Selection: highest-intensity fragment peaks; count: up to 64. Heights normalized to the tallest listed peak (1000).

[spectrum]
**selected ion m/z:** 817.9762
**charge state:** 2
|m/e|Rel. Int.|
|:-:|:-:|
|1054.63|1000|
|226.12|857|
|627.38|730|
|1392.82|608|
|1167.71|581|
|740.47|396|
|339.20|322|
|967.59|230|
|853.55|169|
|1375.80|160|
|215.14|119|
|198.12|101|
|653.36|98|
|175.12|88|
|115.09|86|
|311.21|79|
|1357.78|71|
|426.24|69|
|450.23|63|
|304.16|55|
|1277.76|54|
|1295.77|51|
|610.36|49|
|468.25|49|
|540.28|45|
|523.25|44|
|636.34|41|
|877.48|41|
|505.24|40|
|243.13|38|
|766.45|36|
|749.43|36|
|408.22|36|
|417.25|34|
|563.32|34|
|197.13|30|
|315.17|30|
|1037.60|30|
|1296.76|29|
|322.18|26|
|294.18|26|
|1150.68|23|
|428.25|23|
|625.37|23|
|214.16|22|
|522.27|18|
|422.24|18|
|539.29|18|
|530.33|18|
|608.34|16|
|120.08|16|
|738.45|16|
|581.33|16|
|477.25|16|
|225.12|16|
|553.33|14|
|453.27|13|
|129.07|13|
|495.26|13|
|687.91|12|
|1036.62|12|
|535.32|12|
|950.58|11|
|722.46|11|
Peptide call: ELPQISNLLPLLER, very high
Mods: none
Chemical formula: C74H127N19O22
Backbone bonds with an ion: 12 of 13
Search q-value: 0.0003
Precursor neutral mass: 1633.938 Da
Residues whose order the peaks leave open: E1-L2
Marked peaks: y9 (1054.63); PQ internal (226.12); y5 (627.38); y12 (1392.82); y10 (1167.71); y6 (740.47); LPQ internal (339.20); y8 (967.59); y7 (853.55); y12-NH3 (1375.80); a2 (215.14); PQ-CO internal (198.12); PQISNL internal (653.36); y1 (175.12); PQIS internal (426.24); b4-H2O (450.23); y2 (304.16); y11-H2O (1277.76); y11 (1295.77); y5-NH3 (610.36); b4 (468.25); PQISN internal (540.28); b8-H2O (877.48); b2 (243.13); y3 (417.25); b5-H2O (563.32); ISN internal (315.17); y9-NH3 (1037.60); b3-H2O (322.18); y10-NH3 (1150.68); ISNL internal (428.25); y4 (530.33); b5 (581.33); b2-H2O (225.12); a5 (553.33); PLLE internal (453.27); y12-H2O++ (687.91); y9-H2O (1036.62); y6-H2O (722.46)

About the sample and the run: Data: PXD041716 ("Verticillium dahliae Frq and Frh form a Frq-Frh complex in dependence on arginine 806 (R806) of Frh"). Material from Verticillium dahliae JR2 was analysed. Digest: trypsin. What were the spectra measured on? Q Exactive HF. Where isotope peaks gave a fragment's charge, it was converted to its singly charged m/z.